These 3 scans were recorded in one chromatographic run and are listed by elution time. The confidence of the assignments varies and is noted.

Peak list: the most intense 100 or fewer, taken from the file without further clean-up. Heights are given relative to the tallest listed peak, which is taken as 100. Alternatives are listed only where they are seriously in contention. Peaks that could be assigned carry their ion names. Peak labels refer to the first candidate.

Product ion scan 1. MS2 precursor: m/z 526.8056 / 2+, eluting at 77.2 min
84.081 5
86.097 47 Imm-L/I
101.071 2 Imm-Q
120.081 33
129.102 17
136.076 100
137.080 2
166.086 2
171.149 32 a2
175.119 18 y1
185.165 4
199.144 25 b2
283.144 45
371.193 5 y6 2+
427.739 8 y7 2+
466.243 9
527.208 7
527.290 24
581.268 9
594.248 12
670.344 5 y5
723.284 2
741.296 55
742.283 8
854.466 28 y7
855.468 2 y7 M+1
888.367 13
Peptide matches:
- VVIAQMHVR: 0.98
Monoisotopic mass: 1051.5961 Da | Precursor mass error: +0.5 ppm | Backbone bonds with an ion: 4 of 8 | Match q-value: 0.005 | Taxon: Pseudomonas putida
Further peaks fit a co-eluting peptide: YFC[Carbamidomethyl]DQYR (2+), giving 466.243 = y3 | 581.268 = y4 | 741.296 = y5 | 888.367 = y6

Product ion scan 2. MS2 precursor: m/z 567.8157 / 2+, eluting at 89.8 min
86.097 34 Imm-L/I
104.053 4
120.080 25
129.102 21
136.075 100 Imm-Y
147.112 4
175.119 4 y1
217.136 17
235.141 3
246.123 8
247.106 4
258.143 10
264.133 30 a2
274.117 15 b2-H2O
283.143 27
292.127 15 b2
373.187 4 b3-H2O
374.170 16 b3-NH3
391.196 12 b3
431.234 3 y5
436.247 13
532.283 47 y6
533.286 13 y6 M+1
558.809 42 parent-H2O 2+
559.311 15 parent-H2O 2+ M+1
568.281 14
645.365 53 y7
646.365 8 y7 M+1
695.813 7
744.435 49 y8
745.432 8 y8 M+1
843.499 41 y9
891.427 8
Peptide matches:
- QYVVITAGGAR: 0.99
Monoisotopic mass: 1133.6193 Da | Precursor mass error: -2.2 ppm | Backbone bonds with an ion: 6 of 10 | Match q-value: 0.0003 | Taxon: Pseudomonas putida

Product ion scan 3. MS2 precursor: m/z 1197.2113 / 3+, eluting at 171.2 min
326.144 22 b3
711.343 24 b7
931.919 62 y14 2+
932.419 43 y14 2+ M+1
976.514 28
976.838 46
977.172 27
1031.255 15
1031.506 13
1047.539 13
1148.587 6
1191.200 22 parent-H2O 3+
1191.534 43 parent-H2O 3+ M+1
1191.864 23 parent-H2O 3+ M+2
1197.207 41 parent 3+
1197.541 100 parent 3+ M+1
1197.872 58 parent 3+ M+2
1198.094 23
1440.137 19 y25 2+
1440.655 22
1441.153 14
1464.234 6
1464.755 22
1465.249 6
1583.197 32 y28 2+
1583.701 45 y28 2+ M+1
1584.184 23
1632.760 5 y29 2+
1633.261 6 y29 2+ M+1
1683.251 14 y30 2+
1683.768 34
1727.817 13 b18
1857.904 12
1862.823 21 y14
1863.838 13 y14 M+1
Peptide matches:
- SHTVSAQGGITC[Carbamidomethyl]AIASADPNDDWRWHMYDTVK: 0.60
- something unlisted: 0.40

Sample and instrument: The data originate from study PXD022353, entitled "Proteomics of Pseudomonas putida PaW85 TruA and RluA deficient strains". The biological material was derived from Pseudomonas putida KT2440. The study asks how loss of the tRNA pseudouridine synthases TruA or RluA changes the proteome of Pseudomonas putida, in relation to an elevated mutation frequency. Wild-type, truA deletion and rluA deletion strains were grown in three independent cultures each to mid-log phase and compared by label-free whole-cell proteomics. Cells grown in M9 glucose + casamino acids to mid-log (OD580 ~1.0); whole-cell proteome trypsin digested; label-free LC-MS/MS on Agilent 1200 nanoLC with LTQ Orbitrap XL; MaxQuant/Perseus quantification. Experimental condition: strain: PaW85 (KT2440 isogenic); material: whole cells; genotype: wild type; medium: M9 glucose + casamino acids; time: mid-log phase. Peptides were produced with trypsin as the protease. MS/MS acquired on LTQ Orbitrap XL.